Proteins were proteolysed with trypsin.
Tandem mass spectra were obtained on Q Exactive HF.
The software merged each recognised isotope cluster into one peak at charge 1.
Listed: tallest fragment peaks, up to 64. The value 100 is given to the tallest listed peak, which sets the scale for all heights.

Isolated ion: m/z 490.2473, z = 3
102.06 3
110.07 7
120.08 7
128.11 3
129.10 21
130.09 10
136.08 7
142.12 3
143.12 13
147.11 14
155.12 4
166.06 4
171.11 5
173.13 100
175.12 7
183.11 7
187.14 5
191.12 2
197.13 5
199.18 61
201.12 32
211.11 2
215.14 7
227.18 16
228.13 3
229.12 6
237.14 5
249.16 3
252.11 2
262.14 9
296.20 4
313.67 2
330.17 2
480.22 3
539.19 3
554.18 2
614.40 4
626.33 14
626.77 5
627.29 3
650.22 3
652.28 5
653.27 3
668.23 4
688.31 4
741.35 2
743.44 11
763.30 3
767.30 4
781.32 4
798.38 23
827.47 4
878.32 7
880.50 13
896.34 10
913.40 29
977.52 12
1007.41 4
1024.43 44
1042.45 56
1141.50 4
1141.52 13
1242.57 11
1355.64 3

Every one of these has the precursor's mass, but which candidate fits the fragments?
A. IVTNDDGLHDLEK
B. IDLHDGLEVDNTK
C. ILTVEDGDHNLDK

ILTVEDGDHNLDK (C).

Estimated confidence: 99%
Matched peaks:
102.06  immonium E
110.07  immonium H
129.10  y(1)-H2O
130.09  y(1)-NH3
147.11  y(1)
173.13  int. TV-CO
183.11  int. TV-H2O
187.14  int. LT-CO
197.13  int. LT-H2O
199.18  a(2)
201.12  int. TV
211.11  int. VE-H2O
215.14  int. LT
227.18  b(2)
228.13  int. NL
229.12  int. VE
252.11  int. HN
262.14  y(2)
313.67  y(5)++
330.17  int. TVE
480.22  int. DHNL
626.33  y(5)
741.35  y(6)
798.38  y(7)
913.40  y(8)
1024.43  y(9)-H2O
1042.45  y(9)
1141.52  y(10)
1242.57  y(11)
1355.64  y(12)